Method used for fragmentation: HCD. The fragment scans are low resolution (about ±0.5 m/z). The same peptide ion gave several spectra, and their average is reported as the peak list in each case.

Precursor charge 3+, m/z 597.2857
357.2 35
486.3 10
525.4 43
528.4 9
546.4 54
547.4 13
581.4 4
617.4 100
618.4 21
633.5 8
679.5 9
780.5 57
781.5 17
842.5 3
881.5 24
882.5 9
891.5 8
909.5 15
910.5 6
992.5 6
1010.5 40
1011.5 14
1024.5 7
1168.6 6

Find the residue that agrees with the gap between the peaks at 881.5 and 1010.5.
For a gap of 129.0, the match is glutamate (E), with residue mass 129.0.

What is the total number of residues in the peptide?
A total of 16 residues.

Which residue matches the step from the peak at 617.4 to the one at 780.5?
The difference is 163.1, which corresponds to tyrosine (Y), residue mass 163.1.

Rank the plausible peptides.
KPMPAPGSDEYAELER 99%

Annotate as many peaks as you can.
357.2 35 b3
486.3 10 unassigned
525.4 43 b5
528.4 9 y4-18
546.4 54 y4
547.4 13 y4+i
581.4 4 unassigned
617.4 100 y5
618.4 21 y5+i
633.5 8 y11(2+)
679.5 9 b7
780.5 57 y6
781.5 17 y6+i
842.5 3 unassigned
881.5 24 b9
882.5 9 b9+i
891.5 8 y7-18
909.5 15 y7
910.5 6 y7+i
992.5 6 b10-18
1010.5 40 b10
1011.5 14 b10+i
1024.5 7 y8
1168.6 6 y10

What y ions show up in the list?
y4, y5, y6, y7, y8, y10 and y11.

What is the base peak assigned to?
That peak, m/z 617.4, is y5: the last 5 residues (AELER), charge 1+.